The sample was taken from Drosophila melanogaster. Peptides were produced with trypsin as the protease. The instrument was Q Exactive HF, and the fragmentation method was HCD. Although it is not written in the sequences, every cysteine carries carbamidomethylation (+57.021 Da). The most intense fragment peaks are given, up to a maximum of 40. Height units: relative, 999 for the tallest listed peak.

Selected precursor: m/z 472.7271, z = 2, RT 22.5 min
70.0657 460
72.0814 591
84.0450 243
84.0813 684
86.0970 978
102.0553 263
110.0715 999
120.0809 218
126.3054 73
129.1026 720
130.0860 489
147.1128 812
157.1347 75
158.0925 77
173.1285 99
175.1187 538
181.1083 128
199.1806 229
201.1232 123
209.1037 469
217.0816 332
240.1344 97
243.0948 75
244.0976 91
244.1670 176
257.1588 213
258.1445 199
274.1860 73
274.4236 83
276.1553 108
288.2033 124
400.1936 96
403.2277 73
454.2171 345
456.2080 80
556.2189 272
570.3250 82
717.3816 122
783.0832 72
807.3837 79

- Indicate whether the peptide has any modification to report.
  No, nothing to report.

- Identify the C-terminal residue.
  Residue: lysine (K).

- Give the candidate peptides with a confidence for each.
  HAMTDIEK
Estimated confidence: secure, 99%

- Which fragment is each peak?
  [(84.05, "Imm-E-H2O"), (84.08, "Imm-K-NH3"), (86.10, "Imm-L/I"), (102.06, "Imm-E"), (110.07, "Imm-H"), (129.10, "y1-H2O+"), (130.09, "y1-NH3+"), (147.11, "y1+"), (181.11, "a2+"), (209.10, "b2+"), (217.08, "internal-TD"), (258.14, "y2-H2O+"), (276.16, "y2+"), (556.22, "b5+"), (807.38, "y7+")]

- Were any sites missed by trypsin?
  There are none.

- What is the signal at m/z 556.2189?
  m/z 556.2189 is identified as b5+, representing the first 5 residues (HAMTD), charge 1+.

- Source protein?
  Cytokine-like nuclear factor N-PAC (Ndf, Q8T079), residues 97 to 104.